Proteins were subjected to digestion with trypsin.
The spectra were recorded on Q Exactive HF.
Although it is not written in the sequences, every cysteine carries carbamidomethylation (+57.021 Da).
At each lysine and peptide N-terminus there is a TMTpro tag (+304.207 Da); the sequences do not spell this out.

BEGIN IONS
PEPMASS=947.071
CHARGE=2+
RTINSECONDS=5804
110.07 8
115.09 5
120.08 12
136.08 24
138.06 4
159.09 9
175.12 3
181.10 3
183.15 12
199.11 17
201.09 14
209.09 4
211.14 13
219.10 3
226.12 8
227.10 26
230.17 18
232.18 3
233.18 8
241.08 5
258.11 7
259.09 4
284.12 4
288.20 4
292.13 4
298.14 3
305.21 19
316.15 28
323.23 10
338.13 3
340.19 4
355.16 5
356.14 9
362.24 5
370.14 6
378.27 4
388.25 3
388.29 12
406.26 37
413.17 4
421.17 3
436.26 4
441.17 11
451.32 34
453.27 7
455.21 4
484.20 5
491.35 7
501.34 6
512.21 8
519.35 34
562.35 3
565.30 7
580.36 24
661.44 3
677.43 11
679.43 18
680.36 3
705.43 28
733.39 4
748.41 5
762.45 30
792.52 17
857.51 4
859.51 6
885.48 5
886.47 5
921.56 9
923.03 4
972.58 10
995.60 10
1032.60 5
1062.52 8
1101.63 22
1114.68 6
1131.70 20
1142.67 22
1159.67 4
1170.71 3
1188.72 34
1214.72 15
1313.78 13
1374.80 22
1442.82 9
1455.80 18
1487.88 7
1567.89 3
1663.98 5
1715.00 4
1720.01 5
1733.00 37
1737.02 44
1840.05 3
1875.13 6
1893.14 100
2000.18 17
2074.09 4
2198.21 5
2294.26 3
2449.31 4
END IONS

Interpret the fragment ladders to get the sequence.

With a charge of 2+, the precursor at m/z 947.071 amounts to 1892.127 Da as a neutral molecule.

y fragments, read from the C-terminus, starting with one water and one proton (19.018):
y1 451.32: +432.30 = K(+304.21)
y2 580.36: +129.04 = E
y3 679.43: +99.07 = V
y4 792.52: +113.09 = L/I
y5 921.56: +129.04 = E
y7 1131.70: +210.14 = a gap that fits L/I + P (order open)
y8 1188.72: +57.02 = G
y9 1374.80: +186.08 = W
y10 1487.88: +113.08 = L/I
Step from the last y ion to MH+: 405.25 = T with the terminal +304.21

From the N-terminus, the b series, with one proton (1.007) as its origin:
b1 406.26: +405.25 = T with the terminal +304.21
b2 519.35: +113.09 = L/I
b3 705.43: +186.08 = W
b4 762.45: +57.02 = G
b6 972.58: +210.13 = a gap that fits L/I + P (order open)
b7 1101.63: +129.05 = E
b8 1214.72: +113.09 = L/I
b9 1313.78: +99.06 = V
b10 1442.82: +129.04 = E
What remains between the final b ion and the whole peptide (MH+, less water)? 432.30 = K(+304.21)

Combined: TLWG{210.13}ELVEK. These steps give only the mass of each gap. Read L as L or I.

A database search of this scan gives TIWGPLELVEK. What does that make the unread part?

210.13 Da is PL, whose residues add up to 210.137.
Whole peptide: calculated 1892.127 Da, measured 1892.127.

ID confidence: 0.99
Fragment assignments: Imm-W = 159.09 | cleaved tag = 305.21 | int(PLE) = 340.19 | a1+ = 378.27 | b1+ = 406.26 | y1+ = 451.32 | int(PLEL) = 453.27 | a2+ = 491.35 | b2-H2O+ = 501.34 | b2+ = 519.35 | y2-H2O+ = 562.35 | y2+ = 580.36 | a3+ = 677.43 | y3+ = 679.43 | b3+ = 705.43 | b4+ = 762.45 | y4+ = 792.52 | y5+ = 921.56 | b6+ = 972.58 | b7+ = 1101.63 | y7-NH3+ = 1114.68 | y7+ = 1131.70 | y8-H2O+ = 1170.71 | y8+ = 1188.72 | b8+ = 1214.72 | b9+ = 1313.78 | y9+ = 1374.80 | b10+ = 1442.82 | y10+ = 1487.88 | parent+ = 1893.14